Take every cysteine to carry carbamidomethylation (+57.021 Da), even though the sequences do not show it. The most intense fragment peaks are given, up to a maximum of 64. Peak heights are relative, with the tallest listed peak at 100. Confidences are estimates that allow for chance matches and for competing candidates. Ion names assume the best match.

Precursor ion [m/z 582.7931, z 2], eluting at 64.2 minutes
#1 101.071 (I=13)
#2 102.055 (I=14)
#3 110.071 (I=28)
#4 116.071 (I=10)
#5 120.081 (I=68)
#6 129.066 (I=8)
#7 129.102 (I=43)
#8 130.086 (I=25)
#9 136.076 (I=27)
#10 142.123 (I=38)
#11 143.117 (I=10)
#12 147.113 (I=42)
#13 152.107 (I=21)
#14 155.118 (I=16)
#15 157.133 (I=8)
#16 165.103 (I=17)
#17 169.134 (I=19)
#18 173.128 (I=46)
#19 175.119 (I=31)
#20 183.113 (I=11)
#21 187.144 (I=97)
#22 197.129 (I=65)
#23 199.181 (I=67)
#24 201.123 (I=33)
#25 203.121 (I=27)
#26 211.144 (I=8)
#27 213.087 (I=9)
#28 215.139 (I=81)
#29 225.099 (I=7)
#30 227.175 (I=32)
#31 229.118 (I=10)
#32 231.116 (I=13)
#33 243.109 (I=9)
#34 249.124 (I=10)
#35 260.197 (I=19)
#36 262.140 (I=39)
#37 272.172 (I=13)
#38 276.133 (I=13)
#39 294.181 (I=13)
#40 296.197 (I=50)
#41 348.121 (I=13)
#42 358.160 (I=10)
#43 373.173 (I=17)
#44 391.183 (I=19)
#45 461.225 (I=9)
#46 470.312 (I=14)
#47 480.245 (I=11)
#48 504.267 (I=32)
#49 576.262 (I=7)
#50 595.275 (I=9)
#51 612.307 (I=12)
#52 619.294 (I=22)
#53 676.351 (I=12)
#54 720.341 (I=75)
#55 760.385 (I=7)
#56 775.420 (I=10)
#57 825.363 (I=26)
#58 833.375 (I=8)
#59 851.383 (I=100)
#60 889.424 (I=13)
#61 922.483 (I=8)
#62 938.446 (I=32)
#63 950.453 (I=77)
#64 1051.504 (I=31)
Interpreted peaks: Imm-E 102.055, y1-H2O 129.102, y1-NH3 130.086, y1 147.113, int TV-CO 173.128, int TV-H2O 183.113, a2 187.144, b2-H2O 197.129, int TV 201.123, int VM-CO 203.121, b2 215.139, int DL 229.118, int VM 231.116, y2 262.140, b3-H2O 296.197, int MTD 348.121, int DLE 358.160, y3-H2O 373.173, y3 391.183, y4 504.267, y5 619.294, y6 720.341, y7-H2O 833.375, y7 851.383, y8 950.453, y9 1051.504
Putative IDs:
1. LTVMTDLEDK	0.99
Mods: none | Mass error: -2.4 ppm | Matched intensity: 59% | Backbone bonds with an ion: 9 of 9 | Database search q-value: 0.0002

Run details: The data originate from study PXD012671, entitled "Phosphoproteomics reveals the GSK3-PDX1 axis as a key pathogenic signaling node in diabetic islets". The study covers Homo sapiens and Mus musculus. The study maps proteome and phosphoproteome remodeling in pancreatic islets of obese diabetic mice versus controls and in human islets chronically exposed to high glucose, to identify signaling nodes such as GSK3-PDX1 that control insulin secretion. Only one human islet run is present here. Experimental condition: material: pancreatic islets. Protease used: trypsin. Precursors were fragmented using HCD; instrument: Q Exactive.